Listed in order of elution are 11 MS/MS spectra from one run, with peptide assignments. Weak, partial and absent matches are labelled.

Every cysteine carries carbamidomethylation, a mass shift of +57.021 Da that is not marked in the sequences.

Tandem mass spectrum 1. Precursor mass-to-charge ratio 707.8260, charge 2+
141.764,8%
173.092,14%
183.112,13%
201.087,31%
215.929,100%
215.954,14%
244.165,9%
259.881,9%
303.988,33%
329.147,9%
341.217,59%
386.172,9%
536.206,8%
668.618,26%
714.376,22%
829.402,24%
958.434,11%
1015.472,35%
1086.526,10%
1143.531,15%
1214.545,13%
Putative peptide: AEAGAGEDASSQPPK
Certainty: firm, 99%
Alternative assignments: n/a
Bonds covered: 9 of 14; Peptide ends: one end was not made by the enzyme
Labelled peaks:
141.764,8% (none)
173.092,14% (a2)
183.112,13% (none)
201.087,31% (b2)
215.929,100% (none)
215.954,14% (none)
244.165,9% (y2)
259.881,9% (none)
303.988,33% (none)
329.147,9% (b4)
341.217,59% (y3)
386.172,9% (none)
536.206,8% (none)
668.618,26% (none)
714.376,22% (y7)
829.402,24% (y8)
958.434,11% (y9)
1015.472,35% (y10)
1086.526,10% (y11)
1143.531,15% (y12)
1214.545,13% (y13)

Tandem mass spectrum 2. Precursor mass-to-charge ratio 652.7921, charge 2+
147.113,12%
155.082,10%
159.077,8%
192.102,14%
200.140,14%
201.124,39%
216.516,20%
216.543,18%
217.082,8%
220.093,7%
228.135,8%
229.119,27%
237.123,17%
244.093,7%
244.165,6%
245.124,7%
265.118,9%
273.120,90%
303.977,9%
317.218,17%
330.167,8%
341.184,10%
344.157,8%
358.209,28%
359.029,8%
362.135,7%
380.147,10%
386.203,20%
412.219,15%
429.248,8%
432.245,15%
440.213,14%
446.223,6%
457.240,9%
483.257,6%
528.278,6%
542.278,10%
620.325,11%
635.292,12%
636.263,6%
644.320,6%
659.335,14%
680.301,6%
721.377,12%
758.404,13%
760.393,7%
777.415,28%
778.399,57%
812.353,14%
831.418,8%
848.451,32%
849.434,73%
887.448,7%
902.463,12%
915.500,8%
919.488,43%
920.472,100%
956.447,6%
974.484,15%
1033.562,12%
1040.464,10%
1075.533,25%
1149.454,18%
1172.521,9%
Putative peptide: YTDLPHGATSEN
Certainty: fair, 75%
Alternative assignments: anything else [speculative, 25%]
Labelled peaks:
147.113,12% (none)
155.082,10% (none)
159.077,8% (none)
192.102,14% (none)
200.140,14% (none)
201.124,39% (none)
216.516,20% (none)
216.543,18% (none)
217.082,8% (none)
220.093,7% (none)
228.135,8% (none)
229.119,27% (none)
237.123,17% (a2)
244.093,7% (y2-H2O)
244.165,6% (none)
245.124,7% (none)
265.118,9% (b2)
273.120,90% (none)
303.977,9% (none)
317.218,17% (none)
330.167,8% (none)
341.184,10% (none)
344.157,8% (none)
358.209,28% (none)
359.029,8% (none)
362.135,7% (b3-H2O)
380.147,10% (b3)
386.203,20% (none)
412.219,15% (none)
429.248,8% (none)
432.245,15% (none)
440.213,14% (none)
446.223,6% (none)
457.240,9% (none)
483.257,6% (none)
528.278,6% (none)
542.278,10% (none)
620.325,11% (none)
635.292,12% (none)
636.263,6% (none)
644.320,6% (none)
659.335,14% (none)
680.301,6% (none)
721.377,12% (none)
758.404,13% (none)
760.393,7% (none)
777.415,28% (none)
778.399,57% (none)
812.353,14% (y8)
831.418,8% (none)
848.451,32% (none)
849.434,73% (none)
887.448,7% (none)
902.463,12% (none)
915.500,8% (none)
919.488,43% (none)
920.472,100% (none)
956.447,6% (b9)
974.484,15% (none)
1033.562,12% (none)
1040.464,10% (y10)
1075.533,25% (none)
1149.454,18% (none)
1172.521,9% (b11)

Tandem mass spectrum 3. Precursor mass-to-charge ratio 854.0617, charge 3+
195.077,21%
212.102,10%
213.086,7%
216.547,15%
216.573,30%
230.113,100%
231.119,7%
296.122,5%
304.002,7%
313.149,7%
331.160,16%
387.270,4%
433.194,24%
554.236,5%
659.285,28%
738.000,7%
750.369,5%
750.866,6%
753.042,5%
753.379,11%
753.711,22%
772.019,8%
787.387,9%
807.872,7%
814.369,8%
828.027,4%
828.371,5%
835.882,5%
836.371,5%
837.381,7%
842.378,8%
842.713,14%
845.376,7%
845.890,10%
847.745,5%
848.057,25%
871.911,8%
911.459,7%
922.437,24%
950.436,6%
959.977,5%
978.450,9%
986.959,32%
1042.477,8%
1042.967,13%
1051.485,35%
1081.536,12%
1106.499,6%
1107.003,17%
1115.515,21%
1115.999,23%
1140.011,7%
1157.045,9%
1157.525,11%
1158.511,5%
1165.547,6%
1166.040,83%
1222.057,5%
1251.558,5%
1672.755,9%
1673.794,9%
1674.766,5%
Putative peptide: TQTQEETQN[+0.9840]QERDLAKPEPTES
Certainty: fair, 65%
Alternative assignments: TQTQEETQNQ[+0.9840]ERDLAKPEPTES [speculative, 15%]; TQTQEETQ[+0.9840]NQERDLAKPEPTES [speculative, 5%]
Positional isomers that this scan does not fully resolve.
Labelled peaks under the best match:
195.077,21% (none)
212.102,10% (b2-H2O)
213.086,7% (b2-NH3)
216.547,15% (none)
216.573,30% (none)
230.113,100% (b2)
231.119,7% (none)
296.122,5% (none)
304.002,7% (none)
313.149,7% (b3-H2O)
331.160,16% (b3)
387.270,4% (none)
433.194,24% (y4)
554.236,5% (none)
659.285,28% (y6)
738.000,7% (none)
750.369,5% (y13^2+)
750.866,6% (y13^2+ 13C)
753.042,5% (none)
753.379,11% (none)
753.711,22% (none)
772.019,8% (none)
787.387,9% (y7)
807.872,7% (y14^2+)
814.369,8% (none)
828.027,4% (none)
828.371,5% (none)
835.882,5% (none)
836.371,5% (none)
837.381,7% (none)
842.378,8% (none)
842.713,14% (none)
845.376,7% (none)
845.890,10% (none)
847.745,5% (none)
848.057,25% (parent-H2O^3+)
871.911,8% (y15^2+)
911.459,7% (none)
922.437,24% (y16^2+)
950.436,6% (none)
959.977,5% (none)
978.450,9% (y17-NH3^2+)
986.959,32% (y17^2+)
1042.477,8% (y18-H2O^2+)
1042.967,13% (y18-NH3^2+)
1051.485,35% (y18^2+)
1081.536,12% (none)
1106.499,6% (y19-H2O^2+)
1107.003,17% (y19-NH3^2+)
1115.515,21% (y19^2+)
1115.999,23% (none)
1140.011,7% (none)
1157.045,9% (y20-H2O^2+)
1157.525,11% (y20-NH3^2+)
1158.511,5% (none)
1165.547,6% (none)
1166.040,83% (y20^2+)
1222.057,5% (none)
1251.558,5% (none)
1672.755,9% (none)
1673.794,9% (none)
1674.766,5% (none)

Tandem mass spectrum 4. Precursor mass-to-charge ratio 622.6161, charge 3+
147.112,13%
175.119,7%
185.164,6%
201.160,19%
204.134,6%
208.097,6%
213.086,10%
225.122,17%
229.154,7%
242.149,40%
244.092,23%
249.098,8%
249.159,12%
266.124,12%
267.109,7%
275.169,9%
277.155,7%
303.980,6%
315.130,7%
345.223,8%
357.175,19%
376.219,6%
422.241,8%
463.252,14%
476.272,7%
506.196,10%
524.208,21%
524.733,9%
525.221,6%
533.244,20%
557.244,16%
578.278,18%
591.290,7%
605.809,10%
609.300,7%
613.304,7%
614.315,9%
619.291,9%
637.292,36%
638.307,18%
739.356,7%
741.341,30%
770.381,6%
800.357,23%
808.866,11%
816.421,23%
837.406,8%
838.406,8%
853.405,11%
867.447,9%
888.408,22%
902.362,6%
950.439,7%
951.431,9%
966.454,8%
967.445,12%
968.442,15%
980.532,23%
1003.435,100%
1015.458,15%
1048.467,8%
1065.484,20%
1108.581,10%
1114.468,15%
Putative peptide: EHEGAIYPDNTTDFQK via the M+1 peak
Certainty: firm, 99%
Alternative assignments: n/a
Bonds covered: 11 of 15
Labelled peaks:
147.112,13% (y1)
175.119,7% (none)
185.164,6% (none)
201.160,19% (none)
204.134,6% (none)
208.097,6% (none)
213.086,10% (none)
225.122,17% (none)
229.154,7% (none)
242.149,40% (GAI internal)
244.092,23% (none)
249.098,8% (b2-H2O)
249.159,12% (none)
266.124,12% (none)
267.109,7% (b2)
275.169,9% (y2)
277.155,7% (none)
303.980,6% (none)
315.130,7% (none)
345.223,8% (none)
357.175,19% (none)
376.219,6% (none)
422.241,8% (y3)
463.252,14% (none)
476.272,7% (none)
506.196,10% (b5-H2O)
524.208,21% (b5)
524.733,9% (y9-NH3^2+)
525.221,6% (none)
533.244,20% (y9^2+)
557.244,16% (none)
578.278,18% (none)
591.290,7% (none)
605.809,10% (none)
609.300,7% (a6)
613.304,7% (none)
614.315,9% (none)
619.291,9% (b6-H2O)
637.292,36% (b6)
638.307,18% (y5)
739.356,7% (y6)
741.341,30% (none)
770.381,6% (none)
800.357,23% (b7)
808.866,11% (none)
816.421,23% (none)
837.406,8% (none)
838.406,8% (none)
853.405,11% (y7)
867.447,9% (none)
888.408,22% (none)
902.362,6% (none)
950.439,7% (none)
951.431,9% (none)
966.454,8% (none)
967.445,12% (none)
968.442,15% (y8)
980.532,23% (none)
1003.435,100% (none)
1015.458,15% (none)
1048.467,8% (y9-NH3)
1065.484,20% (y9)
1108.581,10% (none)
1114.468,15% (none)

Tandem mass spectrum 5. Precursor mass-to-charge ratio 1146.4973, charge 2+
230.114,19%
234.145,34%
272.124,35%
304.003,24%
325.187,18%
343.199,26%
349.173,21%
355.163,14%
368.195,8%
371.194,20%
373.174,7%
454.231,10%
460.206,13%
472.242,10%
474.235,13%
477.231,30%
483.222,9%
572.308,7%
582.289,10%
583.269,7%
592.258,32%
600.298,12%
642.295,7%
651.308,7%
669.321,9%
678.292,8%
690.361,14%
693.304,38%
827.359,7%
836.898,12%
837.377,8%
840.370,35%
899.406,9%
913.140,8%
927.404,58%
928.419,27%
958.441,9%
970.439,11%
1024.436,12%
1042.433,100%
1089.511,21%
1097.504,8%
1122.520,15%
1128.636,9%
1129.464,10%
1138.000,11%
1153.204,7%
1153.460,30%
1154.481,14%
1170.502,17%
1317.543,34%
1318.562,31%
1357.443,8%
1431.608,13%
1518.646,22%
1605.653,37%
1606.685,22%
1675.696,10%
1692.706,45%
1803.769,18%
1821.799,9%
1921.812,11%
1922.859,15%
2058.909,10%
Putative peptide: VDGVTQSSSNFQN[+0.9840]SFTDQDSK
Certainty: firm, 99%
Alternative assignments: n/a
Bonds covered: 17 of 20
Labelled peaks:
230.114,19% (TQ internal)
234.145,34% (y2)
272.124,35% (b3)
304.003,24% (none)
325.187,18% (none)
343.199,26% (a4)
349.173,21% (y3)
355.163,14% (none)
368.195,8% (none)
371.194,20% (b4)
373.174,7% (DGVT internal)
454.231,10% (b5-H2O)
460.206,13% (y4-NH3)
472.242,10% (b5)
474.235,13% (none)
477.231,30% (y4)
483.222,9% (none)
572.308,7% (a6)
582.289,10% (b6-H2O)
583.269,7% (b6-NH3)
592.258,32% (y5)
600.298,12% (b6)
642.295,7% (none)
651.308,7% (none)
669.321,9% (b7-H2O)
678.292,8% (none)
690.361,14% (none)
693.304,38% (y6)
827.359,7% (none)
836.898,12% (none)
837.377,8% (none)
840.370,35% (y7)
899.406,9% (none)
913.140,8% (none)
927.404,58% (y8)
928.419,27% (none)
958.441,9% (none)
970.439,11% (none)
1024.436,12% (y9-H2O)
1042.433,100% (y9)
1089.511,21% (none)
1097.504,8% (none)
1122.520,15% (b11)
1128.636,9% (none)
1129.464,10% (none)
1138.000,11% (parent-NH3^2+)
1153.204,7% (none)
1153.460,30% (y10-NH3)
1154.481,14% (none)
1170.502,17% (y10)
1317.543,34% (y11)
1318.562,31% (none)
1357.443,8% (none)
1431.608,13% (y12)
1518.646,22% (y13)
1605.653,37% (y14)
1606.685,22% (none)
1675.696,10% (y15-NH3)
1692.706,45% (y15)
1803.769,18% (none)
1821.799,9% (none)
1921.812,11% (y17)
1922.859,15% (none)
2058.909,10% (none)

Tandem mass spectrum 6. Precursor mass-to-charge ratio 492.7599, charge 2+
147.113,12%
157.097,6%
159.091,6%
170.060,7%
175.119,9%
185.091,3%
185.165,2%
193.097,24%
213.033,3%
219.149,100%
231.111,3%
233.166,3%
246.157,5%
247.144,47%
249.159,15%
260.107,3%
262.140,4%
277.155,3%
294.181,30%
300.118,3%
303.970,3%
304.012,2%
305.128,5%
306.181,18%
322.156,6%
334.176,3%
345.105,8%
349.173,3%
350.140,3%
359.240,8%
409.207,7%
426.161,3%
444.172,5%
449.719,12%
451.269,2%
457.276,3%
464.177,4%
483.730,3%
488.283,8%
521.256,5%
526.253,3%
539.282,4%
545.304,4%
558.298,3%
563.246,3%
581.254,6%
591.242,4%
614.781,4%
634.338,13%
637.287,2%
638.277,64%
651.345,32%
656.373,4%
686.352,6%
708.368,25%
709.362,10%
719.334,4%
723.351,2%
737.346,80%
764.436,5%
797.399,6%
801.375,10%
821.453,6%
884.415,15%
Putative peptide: YLGEFSLR
Certainty: tentative, 45%
Alternative assignments: anything else [tentative, 55%]
Labelled peaks:
147.113,12% (none)
157.097,6% (none)
159.091,6% (none)
170.060,7% (none)
175.119,9% (y1)
185.091,3% (none)
185.165,2% (none)
193.097,24% (none)
213.033,3% (none)
219.149,100% (none)
231.111,3% (none)
233.166,3% (none)
246.157,5% (none)
247.144,47% (none)
249.159,15% (a2)
260.107,3% (none)
262.140,4% (none)
277.155,3% (b2)
294.181,30% (none)
300.118,3% (none)
303.970,3% (none)
304.012,2% (none)
305.128,5% (none)
306.181,18% (a3)
322.156,6% (none)
334.176,3% (b3)
345.105,8% (none)
349.173,3% (none)
350.140,3% (none)
359.240,8% (none)
409.207,7% (none)
426.161,3% (none)
444.172,5% (none)
449.719,12% (none)
451.269,2% (none)
457.276,3% (none)
464.177,4% (none)
483.730,3% (none)
488.283,8% (none)
521.256,5% (none)
526.253,3% (none)
539.282,4% (none)
545.304,4% (none)
558.298,3% (none)
563.246,3% (none)
581.254,6% (none)
591.242,4% (none)
614.781,4% (none)
634.338,13% (none)
637.287,2% (none)
638.277,64% (none)
651.345,32% (y5)
656.373,4% (none)
686.352,6% (none)
708.368,25% (y6)
709.362,10% (none)
719.334,4% (none)
723.351,2% (none)
737.346,80% (none)
764.436,5% (none)
797.399,6% (none)
801.375,10% (none)
821.453,6% (y7)
884.415,15% (none)

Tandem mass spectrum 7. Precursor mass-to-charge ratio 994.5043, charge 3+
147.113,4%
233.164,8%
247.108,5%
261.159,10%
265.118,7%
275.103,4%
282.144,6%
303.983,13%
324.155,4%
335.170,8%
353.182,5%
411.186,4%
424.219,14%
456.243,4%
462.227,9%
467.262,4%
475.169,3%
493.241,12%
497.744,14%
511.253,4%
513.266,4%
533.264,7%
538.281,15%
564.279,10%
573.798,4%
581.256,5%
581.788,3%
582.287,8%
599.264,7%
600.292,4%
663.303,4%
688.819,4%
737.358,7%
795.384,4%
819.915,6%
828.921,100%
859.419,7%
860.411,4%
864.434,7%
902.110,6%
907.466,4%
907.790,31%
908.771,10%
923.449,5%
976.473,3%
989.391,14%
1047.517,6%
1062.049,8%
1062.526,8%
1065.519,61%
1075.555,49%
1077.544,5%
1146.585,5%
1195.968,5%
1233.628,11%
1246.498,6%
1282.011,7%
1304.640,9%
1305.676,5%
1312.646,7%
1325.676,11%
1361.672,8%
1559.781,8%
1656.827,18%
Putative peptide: IFPPESSTPVGAAAPPSAASAPAAVHSGPPDK
Certainty: firm, 99%
Alternative assignments: n/a
Bonds covered: 16 of 31
Labelled peaks:
147.113,4% (y1)
233.164,8% (a2)
247.108,5% (none)
261.159,10% (b2)
265.118,7% (none)
275.103,4% (none)
282.144,6% (PPS internal)
303.983,13% (none)
324.155,4% (PPE internal)
335.170,8% (none)
353.182,5% (APPS internal)
411.186,4% (PPES internal)
424.219,14% (PPSAA internal)
456.243,4% (y4)
462.227,9% (none)
467.262,4% (PVGAAA internal)
475.169,3% (none)
493.241,12% (none)
497.744,14% (none)
511.253,4% (PPSAAS internal)
513.266,4% (y5)
533.264,7% (none)
538.281,15% (y11^2+)
564.279,10% (none)
573.798,4% (y12^2+)
581.256,5% (none)
581.788,3% (none)
582.287,8% (y6-H2O)
599.264,7% (PPESST internal)
600.292,4% (y6)
663.303,4% (none)
688.819,4% (none)
737.358,7% (y7)
795.384,4% (none)
819.915,6% (y18-H2O^2+)
828.921,100% (y18^2+)
859.419,7% (b8)
860.411,4% (none)
864.434,7% (y19^2+)
902.110,6% (none)
907.466,4% (y9)
907.790,31% (y30^3+)
908.771,10% (none)
923.449,5% (none)
976.473,3% (none)
989.391,14% (none)
1047.517,6% (none)
1062.049,8% (y24^2+)
1062.526,8% (none)
1065.519,61% (none)
1075.555,49% (y11)
1077.544,5% (none)
1146.585,5% (y12)
1195.968,5% (none)
1233.628,11% (y13)
1246.498,6% (none)
1282.011,7% (none)
1304.640,9% (y14)
1305.676,5% (none)
1312.646,7% (y29^2+)
1325.676,11% (b14)
1361.672,8% (none)
1559.781,8% (y17)
1656.827,18% (y18)

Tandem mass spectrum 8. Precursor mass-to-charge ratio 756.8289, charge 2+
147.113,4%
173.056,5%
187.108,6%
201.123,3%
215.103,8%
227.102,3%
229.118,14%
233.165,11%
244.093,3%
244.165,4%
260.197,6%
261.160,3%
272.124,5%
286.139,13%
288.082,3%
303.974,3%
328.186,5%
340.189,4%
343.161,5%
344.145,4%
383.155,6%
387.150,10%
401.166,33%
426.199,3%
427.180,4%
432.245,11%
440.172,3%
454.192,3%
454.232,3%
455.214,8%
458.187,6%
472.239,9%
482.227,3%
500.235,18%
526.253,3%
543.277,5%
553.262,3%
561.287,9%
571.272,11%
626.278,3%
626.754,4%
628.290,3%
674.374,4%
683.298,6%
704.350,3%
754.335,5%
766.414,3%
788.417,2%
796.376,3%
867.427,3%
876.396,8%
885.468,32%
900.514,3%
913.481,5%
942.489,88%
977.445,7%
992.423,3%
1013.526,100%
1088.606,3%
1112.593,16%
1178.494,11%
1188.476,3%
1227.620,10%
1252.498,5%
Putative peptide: FITDDFHDMM[+15.9949]PK
Certainty: speculative, 15%
Alternative assignments: FITDDFHDM[+15.9949]MPK [speculative, 15%]; anything else [fair, 70%]
Positional isomers that this scan does not fully resolve.
Labelled peaks under the best match:
147.113,4% (y1)
173.056,5% (none)
187.108,6% (none)
201.123,3% (none)
215.103,8% (none)
227.102,3% (none)
229.118,14% (none)
233.165,11% (a2)
244.093,3% (none)
244.165,4% (y2)
260.197,6% (none)
261.160,3% (b2)
272.124,5% (none)
286.139,13% (none)
288.082,3% (none)
303.974,3% (none)
328.186,5% (none)
340.189,4% (none)
343.161,5% (none)
344.145,4% (none)
383.155,6% (none)
387.150,10% (none)
401.166,33% (none)
426.199,3% (none)
427.180,4% (none)
432.245,11% (none)
440.172,3% (none)
454.192,3% (none)
454.232,3% (none)
455.214,8% (none)
458.187,6% (none)
472.239,9% (none)
482.227,3% (none)
500.235,18% (none)
526.253,3% (none)
543.277,5% (none)
553.262,3% (none)
561.287,9% (none)
571.272,11% (none)
626.278,3% (none)
626.754,4% (y10^2+)
628.290,3% (none)
674.374,4% (none)
683.298,6% (y11^2+)
704.350,3% (none)
754.335,5% (none)
766.414,3% (none)
788.417,2% (none)
796.376,3% (none)
867.427,3% (none)
876.396,8% (b7)
885.468,32% (none)
900.514,3% (none)
913.481,5% (none)
942.489,88% (none)
977.445,7% (none)
992.423,3% (none)
1013.526,100% (none)
1088.606,3% (none)
1112.593,16% (none)
1178.494,11% (none)
1188.476,3% (none)
1227.620,10% (none)
1252.498,5% (y10)

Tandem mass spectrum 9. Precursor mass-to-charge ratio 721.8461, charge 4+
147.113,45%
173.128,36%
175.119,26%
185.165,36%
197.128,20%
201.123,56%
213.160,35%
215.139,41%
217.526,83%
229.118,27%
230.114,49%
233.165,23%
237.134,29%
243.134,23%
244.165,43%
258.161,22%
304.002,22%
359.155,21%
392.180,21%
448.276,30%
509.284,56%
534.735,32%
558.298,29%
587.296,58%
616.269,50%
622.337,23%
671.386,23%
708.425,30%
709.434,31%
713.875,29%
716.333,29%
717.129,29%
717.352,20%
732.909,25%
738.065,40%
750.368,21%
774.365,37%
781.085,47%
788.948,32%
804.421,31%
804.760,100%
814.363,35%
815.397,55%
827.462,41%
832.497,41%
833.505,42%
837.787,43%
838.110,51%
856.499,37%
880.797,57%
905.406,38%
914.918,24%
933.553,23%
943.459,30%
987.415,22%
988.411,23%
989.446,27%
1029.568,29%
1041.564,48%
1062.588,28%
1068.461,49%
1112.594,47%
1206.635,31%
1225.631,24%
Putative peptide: SHDYLPQEREGEEGLSLQVEPEWR via the M+1 peak
Certainty: good, 90%
Alternative assignments: n/a
Bonds covered: 7 of 23
Labelled peaks:
147.113,45% (none)
173.128,36% (none)
175.119,26% (y1)
185.165,36% (none)
197.128,20% (none)
201.123,56% (none)
213.160,35% (none)
215.139,41% (none)
217.526,83% (none)
229.118,27% (none)
230.114,49% (none)
233.165,23% (none)
237.134,29% (none)
243.134,23% (none)
244.165,43% (none)
258.161,22% (none)
304.002,22% (none)
359.155,21% (none)
392.180,21% (none)
448.276,30% (none)
509.284,56% (none)
534.735,32% (none)
558.298,29% (none)
587.296,58% (y4)
616.269,50% (b5)
622.337,23% (none)
671.386,23% (none)
708.425,30% (none)
709.434,31% (none)
713.875,29% (none)
716.333,29% (y5)
717.129,29% (none)
717.352,20% (none)
732.909,25% (none)
738.065,40% (none)
750.368,21% (none)
774.365,37% (none)
781.085,47% (none)
788.948,32% (none)
804.421,31% (none)
804.760,100% (none)
814.363,35% (b14^2+)
815.397,55% (y6)
827.462,41% (none)
832.497,41% (none)
833.505,42% (none)
837.787,43% (none)
838.110,51% (none)
856.499,37% (none)
880.797,57% (none)
905.406,38% (b16-H2O^2+)
914.918,24% (none)
933.553,23% (none)
943.459,30% (y7)
987.415,22% (none)
988.411,23% (none)
989.446,27% (none)
1029.568,29% (none)
1041.564,48% (none)
1062.588,28% (none)
1068.461,49% (none)
1112.594,47% (none)
1206.635,31% (none)
1225.631,24% (none)

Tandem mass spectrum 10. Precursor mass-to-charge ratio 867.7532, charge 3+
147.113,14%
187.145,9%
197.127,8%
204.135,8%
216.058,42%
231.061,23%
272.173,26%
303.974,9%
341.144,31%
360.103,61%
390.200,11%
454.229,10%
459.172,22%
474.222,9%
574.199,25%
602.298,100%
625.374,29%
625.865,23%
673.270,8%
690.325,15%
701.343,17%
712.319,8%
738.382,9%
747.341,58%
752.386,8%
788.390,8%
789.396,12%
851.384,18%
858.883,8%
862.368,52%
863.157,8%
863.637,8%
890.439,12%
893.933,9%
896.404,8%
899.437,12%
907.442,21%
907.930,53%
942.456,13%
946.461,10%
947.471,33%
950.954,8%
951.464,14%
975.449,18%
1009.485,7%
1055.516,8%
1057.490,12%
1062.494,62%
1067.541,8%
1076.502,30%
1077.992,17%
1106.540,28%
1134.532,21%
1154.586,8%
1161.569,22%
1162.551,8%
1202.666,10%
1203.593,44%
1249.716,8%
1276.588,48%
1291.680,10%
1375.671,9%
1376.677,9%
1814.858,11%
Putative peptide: GDSTLQVSPGLNENLTIN[+0.9840]GGGWNEK
Certainty: firm, 99%
Alternative assignments: n/a
Bonds covered: 12 of 24
Labelled peaks:
147.113,14% (y1)
187.145,9% (none)
197.127,8% (none)
204.135,8% (none)
216.058,42% (none)
231.061,23% (none)
272.173,26% (none)
303.974,9% (none)
341.144,31% (none)
360.103,61% (none)
390.200,11% (y3)
454.229,10% (none)
459.172,22% (none)
474.222,9% (b5)
574.199,25% (none)
602.298,100% (none)
625.374,29% (none)
625.865,23% (none)
673.270,8% (none)
690.325,15% (y6)
701.343,17% (b7)
712.319,8% (none)
738.382,9% (none)
747.341,58% (y7)
752.386,8% (none)
788.390,8% (b8)
789.396,12% (none)
851.384,18% (none)
858.883,8% (none)
862.368,52% (y8)
863.157,8% (none)
863.637,8% (none)
890.439,12% (none)
893.933,9% (none)
896.404,8% (none)
899.437,12% (none)
907.442,21% (y17^2+)
907.930,53% (none)
942.456,13% (b10)
946.461,10% (none)
947.471,33% (none)
950.954,8% (y18^2+)
951.464,14% (y18^2+ 13C)
975.449,18% (y9)
1009.485,7% (none)
1055.516,8% (b11)
1057.490,12% (none)
1062.494,62% (none)
1067.541,8% (none)
1076.502,30% (y10)
1077.992,17% (none)
1106.540,28% (none)
1134.532,21% (none)
1154.586,8% (none)
1161.569,22% (none)
1162.551,8% (none)
1202.666,10% (none)
1203.593,44% (none)
1249.716,8% (none)
1276.588,48% (none)
1291.680,10% (none)
1375.671,9% (none)
1376.677,9% (none)
1814.858,11% (none)

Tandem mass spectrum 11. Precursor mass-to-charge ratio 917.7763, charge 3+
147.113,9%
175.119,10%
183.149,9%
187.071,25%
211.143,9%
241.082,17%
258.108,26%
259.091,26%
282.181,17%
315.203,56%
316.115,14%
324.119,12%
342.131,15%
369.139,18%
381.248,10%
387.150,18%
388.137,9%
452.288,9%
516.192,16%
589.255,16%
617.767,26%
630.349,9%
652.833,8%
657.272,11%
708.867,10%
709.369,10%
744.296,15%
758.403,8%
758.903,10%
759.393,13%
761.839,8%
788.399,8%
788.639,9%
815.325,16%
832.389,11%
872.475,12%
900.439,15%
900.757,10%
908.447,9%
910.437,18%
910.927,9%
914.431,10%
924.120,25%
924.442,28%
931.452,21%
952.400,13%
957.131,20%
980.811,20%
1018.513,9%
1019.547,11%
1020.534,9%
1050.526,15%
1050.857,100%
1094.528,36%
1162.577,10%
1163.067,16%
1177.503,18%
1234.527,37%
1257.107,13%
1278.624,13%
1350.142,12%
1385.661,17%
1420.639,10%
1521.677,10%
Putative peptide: VQNVEDFVPEDSLDGSFLEDTVPAK via the M+1 peak
Certainty: good, 90%
Alternative assignments: n/a
Bonds covered: 9 of 24
Labelled peaks:
147.113,9% (y1)
175.119,10% (none)
183.149,9% (none)
187.071,25% (none)
211.143,9% (none)
241.082,17% (none)
258.108,26% (none)
259.091,26% (none)
282.181,17% (none)
315.203,56% (y3)
316.115,14% (none)
324.119,12% (none)
342.131,15% (none)
369.139,18% (none)
381.248,10% (none)
387.150,18% (none)
388.137,9% (none)
452.288,9% (none)
516.192,16% (none)
589.255,16% (none)
617.767,26% (none)
630.349,9% (y6)
652.833,8% (none)
657.272,11% (none)
708.867,10% (none)
709.369,10% (none)
744.296,15% (none)
758.403,8% (none)
758.903,10% (none)
759.393,13% (y7)
761.839,8% (none)
788.399,8% (none)
788.639,9% (none)
815.325,16% (none)
832.389,11% (b7)
872.475,12% (y8)
900.439,15% (none)
900.757,10% (none)
908.447,9% (none)
910.437,18% (y17^2+)
910.927,9% (none)
914.431,10% (b8-NH3)
924.120,25% (none)
924.442,28% (none)
931.452,21% (b8)
952.400,13% (none)
957.131,20% (none)
980.811,20% (none)
1018.513,9% (none)
1019.547,11% (y9)
1020.534,9% (none)
1050.526,15% (none)
1050.857,100% (none)
1094.528,36% (none)
1162.577,10% (none)
1163.067,16% (none)
1177.503,18% (none)
1234.527,37% (none)
1257.107,13% (none)
1278.624,13% (y12)
1350.142,12% (none)
1385.661,17% (none)
1420.639,10% (none)
1521.677,10% (none)

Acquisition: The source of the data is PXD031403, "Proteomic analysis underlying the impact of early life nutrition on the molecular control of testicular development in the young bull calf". Origin (species): Bos taurus. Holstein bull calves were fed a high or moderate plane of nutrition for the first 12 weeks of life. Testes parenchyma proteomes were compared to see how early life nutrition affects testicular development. Experimental condition: material: testes parenchyma. Digested with trypsin. Mass spectrometer: Q Exactive. Fragmentation method: HCD.